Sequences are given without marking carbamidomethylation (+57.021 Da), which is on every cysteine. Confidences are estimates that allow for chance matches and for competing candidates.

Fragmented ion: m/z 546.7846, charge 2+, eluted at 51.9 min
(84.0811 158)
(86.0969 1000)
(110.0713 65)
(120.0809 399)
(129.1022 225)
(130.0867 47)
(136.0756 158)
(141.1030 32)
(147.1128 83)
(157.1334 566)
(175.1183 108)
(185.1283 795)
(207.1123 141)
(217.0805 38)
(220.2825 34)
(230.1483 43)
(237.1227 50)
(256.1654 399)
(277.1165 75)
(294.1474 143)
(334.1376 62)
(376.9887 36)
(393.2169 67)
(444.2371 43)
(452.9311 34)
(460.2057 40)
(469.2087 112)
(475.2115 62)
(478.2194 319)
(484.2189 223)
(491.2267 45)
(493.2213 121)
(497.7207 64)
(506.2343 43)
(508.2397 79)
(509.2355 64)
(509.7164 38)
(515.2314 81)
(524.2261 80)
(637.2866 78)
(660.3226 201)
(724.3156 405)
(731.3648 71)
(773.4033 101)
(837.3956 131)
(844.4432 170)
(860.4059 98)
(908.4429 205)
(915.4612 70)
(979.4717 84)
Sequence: LAALSEDVM(+15.99)K
Conf.: near certain
Calculated monoisotopic mass: 1091.5533 Da
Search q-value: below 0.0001
Residues whose order the peaks leave open: none
Interpreted peaks: 86.0969: immonium L/I, 185.1283: b2, 157.1334: a2, 724.3156: y6, 256.1654: b3, 129.1022: y1-H2O, 908.4429: y8, 660.3226: y6-CH4SO, 844.4432: y8-CH4SO, 84.0811: immonium K-NH3, 294.1474: y2, 837.3956: y7, 773.4033: y7-CH4SO, 979.4717: y9, 147.1128: y1, 508.2397: y4, 637.2866: y5, 393.2169: y3, 130.0867: y1-NH3, 230.1483: y2-CH4SO, 217.0805: int. SE

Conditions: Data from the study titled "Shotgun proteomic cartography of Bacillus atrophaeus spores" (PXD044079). Sample from Bacillus atrophaeus ATCC 9372. The sample: strain: ATCC 9372; material: spores; extract: SDS-PAGE single band, trypsin digest. Proteins were proteolysed with trypsin. The instrument in this experiment was Q Exactive HF.